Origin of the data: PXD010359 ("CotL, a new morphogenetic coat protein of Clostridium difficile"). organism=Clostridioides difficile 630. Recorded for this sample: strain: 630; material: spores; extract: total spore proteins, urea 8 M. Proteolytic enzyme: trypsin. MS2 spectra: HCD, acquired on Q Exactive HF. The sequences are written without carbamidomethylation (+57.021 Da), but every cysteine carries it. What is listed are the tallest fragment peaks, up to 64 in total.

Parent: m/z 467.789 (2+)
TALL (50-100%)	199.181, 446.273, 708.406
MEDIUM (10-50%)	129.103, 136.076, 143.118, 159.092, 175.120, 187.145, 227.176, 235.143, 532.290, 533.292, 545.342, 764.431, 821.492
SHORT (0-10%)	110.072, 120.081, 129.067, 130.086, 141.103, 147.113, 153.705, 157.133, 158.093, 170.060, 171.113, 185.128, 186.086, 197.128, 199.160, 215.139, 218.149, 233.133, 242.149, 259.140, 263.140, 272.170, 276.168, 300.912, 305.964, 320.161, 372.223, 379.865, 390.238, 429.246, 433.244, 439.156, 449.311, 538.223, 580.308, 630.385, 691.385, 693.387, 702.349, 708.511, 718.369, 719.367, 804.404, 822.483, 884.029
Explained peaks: 136.076 [Y immonium], 143.118 [GI-CO internal], 158.093 [y1-NH3], 171.113 [GI internal], 175.120 [y1], 187.145 [IT-CO internal], 197.128 [IT-H2O internal], 199.181 [a2], 215.139 [IT internal], 227.176 [b2], 235.143 [YV-CO internal], 259.140 [y2-NH3], 263.140 [YV internal], 276.168 [y2], 320.161 [YVG internal], 390.238 [b3], 429.246 [y4-NH3], 433.244 [LYVG internal], 446.273 [y4], 545.342 [y5], 691.385 [y6-NH3], 708.406 [y6], 821.492 [y7]
Call: LLYVGITR
Chance of being right: 99%
Formula: C44H75N11O11 | Theoretical neutral mass: 933.5648 Da | Share of listed intensity explained: 72% | Bond coverage: 6 of 7 | Measured neutral mass: 933.563 Da | Stretches of unproven order: G5-I6